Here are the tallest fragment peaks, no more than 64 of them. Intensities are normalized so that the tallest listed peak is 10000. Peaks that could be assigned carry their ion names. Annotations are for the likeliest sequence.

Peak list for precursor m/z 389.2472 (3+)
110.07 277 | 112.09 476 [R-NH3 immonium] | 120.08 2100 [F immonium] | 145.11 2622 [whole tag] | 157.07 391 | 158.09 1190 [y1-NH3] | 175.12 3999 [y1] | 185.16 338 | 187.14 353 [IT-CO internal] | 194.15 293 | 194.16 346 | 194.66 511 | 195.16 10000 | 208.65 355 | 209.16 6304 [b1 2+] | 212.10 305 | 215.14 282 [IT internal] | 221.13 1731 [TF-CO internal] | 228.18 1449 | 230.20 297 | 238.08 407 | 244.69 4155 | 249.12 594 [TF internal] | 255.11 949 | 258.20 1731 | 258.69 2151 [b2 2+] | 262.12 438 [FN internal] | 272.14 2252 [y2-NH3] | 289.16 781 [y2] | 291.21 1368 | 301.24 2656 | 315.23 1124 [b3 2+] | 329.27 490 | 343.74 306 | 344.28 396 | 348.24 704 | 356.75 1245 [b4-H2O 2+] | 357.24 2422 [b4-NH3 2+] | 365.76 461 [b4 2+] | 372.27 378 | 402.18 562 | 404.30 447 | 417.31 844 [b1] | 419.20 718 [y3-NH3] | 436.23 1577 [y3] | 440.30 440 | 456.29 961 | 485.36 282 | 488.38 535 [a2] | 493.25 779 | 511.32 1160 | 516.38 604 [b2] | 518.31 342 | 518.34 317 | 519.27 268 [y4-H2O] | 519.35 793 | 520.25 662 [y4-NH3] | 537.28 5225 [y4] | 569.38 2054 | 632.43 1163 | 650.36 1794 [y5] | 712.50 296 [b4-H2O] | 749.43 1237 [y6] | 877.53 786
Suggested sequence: [+144.1021]-K[+144.1021]VITFNR
Confidence in the match: confident
Mods: an iTRAQ 4-plex tag on the N-terminus and an iTRAQ 4-plex tag on K1
Chemical formula: C48[13C]6H92N14[15N]2O12
Calculated monoisotopic mass: 1164.7223 Da
Matched intensity: 54%
Bonds covered: 6 of 6
Protein match: Hypoxia up-regulated protein 1 (Hyou1, Q9JKR6)
Protein positions: 480-486
Taxon: Mus musculus
Order taken from the database: none

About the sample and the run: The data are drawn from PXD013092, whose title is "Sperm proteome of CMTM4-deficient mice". Sample species: Mus musculus. Proteolysis was carried out with trypsin. Spectrometer: Q Exactive.